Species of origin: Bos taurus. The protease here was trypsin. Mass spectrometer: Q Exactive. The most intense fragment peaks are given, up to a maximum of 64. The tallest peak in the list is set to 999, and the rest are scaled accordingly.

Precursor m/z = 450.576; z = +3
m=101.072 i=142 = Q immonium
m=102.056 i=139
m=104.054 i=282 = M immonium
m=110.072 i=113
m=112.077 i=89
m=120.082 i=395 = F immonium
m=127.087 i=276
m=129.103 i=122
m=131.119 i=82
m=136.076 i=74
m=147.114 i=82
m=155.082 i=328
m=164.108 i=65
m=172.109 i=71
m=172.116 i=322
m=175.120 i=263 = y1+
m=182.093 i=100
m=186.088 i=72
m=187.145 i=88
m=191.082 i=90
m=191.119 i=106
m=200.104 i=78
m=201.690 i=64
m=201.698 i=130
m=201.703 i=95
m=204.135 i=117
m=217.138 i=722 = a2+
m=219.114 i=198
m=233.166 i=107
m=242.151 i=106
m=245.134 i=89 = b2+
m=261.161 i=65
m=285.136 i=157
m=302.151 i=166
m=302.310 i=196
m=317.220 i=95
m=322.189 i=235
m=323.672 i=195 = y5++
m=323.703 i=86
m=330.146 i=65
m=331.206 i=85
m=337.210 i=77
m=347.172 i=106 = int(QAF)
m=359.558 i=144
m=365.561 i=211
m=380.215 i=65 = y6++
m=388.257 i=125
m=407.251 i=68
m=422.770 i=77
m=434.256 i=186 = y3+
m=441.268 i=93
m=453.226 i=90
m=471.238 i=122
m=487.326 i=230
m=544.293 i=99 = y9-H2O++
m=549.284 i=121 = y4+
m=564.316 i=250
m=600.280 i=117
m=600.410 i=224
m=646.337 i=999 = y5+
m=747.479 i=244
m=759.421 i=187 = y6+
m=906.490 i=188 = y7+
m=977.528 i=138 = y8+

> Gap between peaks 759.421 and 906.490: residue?
The gap equals 147.069 and corresponds to phenylalanine (F), which has a residue mass of 147.068.

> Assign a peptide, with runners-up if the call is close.
1. MLQAFLPDMKR | secure

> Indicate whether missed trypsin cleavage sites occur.
Uncut after K10; total 1.

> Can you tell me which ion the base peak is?
The peak at m/z 646.337 is the ion y5+, which here means the last 5 residues (PDMKR), charge 1+.

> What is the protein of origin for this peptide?
Hydroxysteroid 17-beta dehydrogenase 1 (HSD17B1, G3MXL9), residues 122 to 132 (other genes whose proteins hold it: 2).

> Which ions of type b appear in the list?
b2.